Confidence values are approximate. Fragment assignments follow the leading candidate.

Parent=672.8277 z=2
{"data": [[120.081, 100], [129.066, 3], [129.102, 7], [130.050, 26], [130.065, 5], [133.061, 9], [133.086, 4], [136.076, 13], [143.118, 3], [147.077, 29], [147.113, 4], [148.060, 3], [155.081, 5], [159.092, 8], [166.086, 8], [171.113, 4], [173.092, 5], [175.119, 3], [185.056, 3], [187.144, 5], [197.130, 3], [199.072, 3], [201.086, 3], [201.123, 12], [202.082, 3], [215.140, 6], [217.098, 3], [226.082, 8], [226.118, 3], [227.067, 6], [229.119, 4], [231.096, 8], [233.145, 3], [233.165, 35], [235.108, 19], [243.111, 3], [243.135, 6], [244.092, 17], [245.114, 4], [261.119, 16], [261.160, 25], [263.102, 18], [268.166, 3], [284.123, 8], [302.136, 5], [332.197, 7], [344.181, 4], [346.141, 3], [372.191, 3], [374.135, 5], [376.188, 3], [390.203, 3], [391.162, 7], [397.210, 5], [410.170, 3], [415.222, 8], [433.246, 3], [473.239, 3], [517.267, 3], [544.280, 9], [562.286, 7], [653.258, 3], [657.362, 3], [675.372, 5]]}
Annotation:
147.077,y1
261.119,y2
261.160,b2
332.197,b3
433.246,b4
562.286,b5
675.372,b6
129.066,y1-H2O
130.050,y1-NH3
243.111,y2-H2O
244.092,y2-NH3
391.162,y3-NH3
653.258,y5-NH3
544.280,b5-H2O
657.362,b6-H2O
233.165,a2
155.081,internal AT-H2O
173.092,internal AT
215.140,internal EI-CO
231.096,internal TE
235.108,internal FD-CO
243.135,internal EI
263.102,internal FD
284.123,internal ATE-H2O
302.136,internal ATE
344.181,internal TEI
372.191,internal EIF-H2O
376.188,internal IFD
390.203,internal EIF
410.170,internal FDF
415.222,internal LATE
120.081,imm(F)
Peptide: FLATEIFDFNQ, 0.99
PTMs: none
Theoretical neutral mass: 1343.6398 Da
Share of listed intensity explained: 72%
Cleavages seen: 7 of 10
Protein: Villin-1 (Vil1, Q62468)
Species: Mus musculus
Peptide ends: one end was not made by the enzyme

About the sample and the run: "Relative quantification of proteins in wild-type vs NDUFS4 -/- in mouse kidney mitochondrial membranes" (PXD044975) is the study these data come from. Derived from Mus musculus. Recorded for this sample: material: kidney mitochondrial membranes; genotype: Ndufs4 knockout (-/-); health: Leigh syndrome model; time: age 4-5 weeks. Digestion of the proteins employed trypsin. Acquisition details: instrument Q Exactive HF, fragmentation HCD.